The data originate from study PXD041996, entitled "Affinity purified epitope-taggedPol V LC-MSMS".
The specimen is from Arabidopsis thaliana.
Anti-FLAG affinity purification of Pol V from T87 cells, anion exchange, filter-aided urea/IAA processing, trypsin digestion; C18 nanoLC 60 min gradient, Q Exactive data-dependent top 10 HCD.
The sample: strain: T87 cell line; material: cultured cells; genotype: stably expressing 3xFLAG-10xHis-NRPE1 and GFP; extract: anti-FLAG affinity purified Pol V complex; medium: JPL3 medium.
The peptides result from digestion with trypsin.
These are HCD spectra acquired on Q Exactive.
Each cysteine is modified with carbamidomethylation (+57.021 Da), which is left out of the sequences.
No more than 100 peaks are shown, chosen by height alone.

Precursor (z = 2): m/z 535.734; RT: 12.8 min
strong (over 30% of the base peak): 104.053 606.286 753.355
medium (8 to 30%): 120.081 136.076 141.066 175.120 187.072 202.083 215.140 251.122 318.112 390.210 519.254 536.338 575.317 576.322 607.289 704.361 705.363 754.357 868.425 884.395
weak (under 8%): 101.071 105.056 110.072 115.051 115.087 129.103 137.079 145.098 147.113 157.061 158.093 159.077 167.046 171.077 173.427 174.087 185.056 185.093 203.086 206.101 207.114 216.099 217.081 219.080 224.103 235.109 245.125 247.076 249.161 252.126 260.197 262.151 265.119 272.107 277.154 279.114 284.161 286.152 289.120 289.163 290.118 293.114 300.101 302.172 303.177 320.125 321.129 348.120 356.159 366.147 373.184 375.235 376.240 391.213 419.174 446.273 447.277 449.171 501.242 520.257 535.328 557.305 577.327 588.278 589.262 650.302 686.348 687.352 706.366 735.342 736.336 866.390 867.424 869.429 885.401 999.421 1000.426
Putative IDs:
- ADMFSESQR	99%
Calculated mass: 1069.4499 Da
Share of listed intensity explained: 68%
Backbone bonds with an ion: 8 of 8
Peak annotations: 101.071 (immonium Q) | 104.053 (immonium M) | 105.056 (immonium M isotope) | 120.081 (immonium F) | 158.093 (y1-NH3+) | 159.077 (a2+) | 175.120 (y1+) | 187.072 (b2+) | 207.114 (int FS-CO) | 216.099 (int SQ) | 217.081 (int SE) | 219.080 (int DM-CO) | 235.109 (int FS) | 247.076 (int DM) | 251.122 (y4-H2O++) | 286.152 (y2-NH3+) | 290.118 (a3+) | 300.101 (b3-H2O+) | 303.177 (y2+) | 318.112 (b3+) | 366.147 (int MFS) | 373.184 (y3-NH3+) | 390.210 (y3+) | 391.213 (y3+ isotope) | 501.242 (y4-H2O+) | 519.254 (y4+) | 520.257 (y4+ isotope) | 588.278 (y5-H2O+) | 589.262 (y5-NH3+) | 606.286 (y5+) | 607.289 (y5+ isotope) | 735.342 (y6-H2O+) | 753.355 (y6+) | 754.357 (y6+ isotope) | 866.390 (y7-H2O+) | 884.395 (y7+) | 885.401 (y7+ isotope) | 999.421 (y8+) | 1000.426 (y8+ isotope)